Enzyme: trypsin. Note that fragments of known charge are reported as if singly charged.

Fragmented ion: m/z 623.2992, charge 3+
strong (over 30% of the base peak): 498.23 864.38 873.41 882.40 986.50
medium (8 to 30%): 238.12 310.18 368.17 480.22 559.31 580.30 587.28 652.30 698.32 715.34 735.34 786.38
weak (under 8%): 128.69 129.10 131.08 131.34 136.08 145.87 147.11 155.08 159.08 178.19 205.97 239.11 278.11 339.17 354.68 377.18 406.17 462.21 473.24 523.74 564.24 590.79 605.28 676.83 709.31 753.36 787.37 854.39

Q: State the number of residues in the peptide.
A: Peptide length = 17 residues.

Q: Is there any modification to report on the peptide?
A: No, none to report.

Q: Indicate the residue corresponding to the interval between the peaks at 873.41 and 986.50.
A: Here the gap is 113.09, a match for leucine or isoleucine (L/I) with its residue mass of 113.08.

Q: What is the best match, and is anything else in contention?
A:
- HTGTTPGTEISAQNYYK - 99%

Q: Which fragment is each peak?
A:
147.11 y1
310.18 y2
473.24 y3
587.28 y4
715.34 y5
786.38 y6
873.41 y7
986.50 y8
239.11 b2
498.23 b5
652.30 b7
377.18 b8^2
882.40 b9
129.10 y1-H2O
676.83 y12-H2O^2
480.22 b5-H2O
735.34 b8-H2O
368.17 b8-H2O^2
864.38 b9-H2O
131.08 int. TG-CO
155.08 int. PG
159.08 int. TG
278.11 int. NY
406.17 int. QNY
136.08 Y immonium

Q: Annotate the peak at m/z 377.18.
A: The signal at m/z 377.18 corresponds to b8^2, namely the first 8 residues (HTGTTPGT), charge 2+.

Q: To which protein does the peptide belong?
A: MOG interacting and ectopic P-granules protein 1 (LOC113495618, A0A7E5VPI2, Trichoplusia ni), residues 357 to 373.

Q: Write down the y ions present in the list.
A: y1, y2, y3, y4, y5, y6, y7 and y8.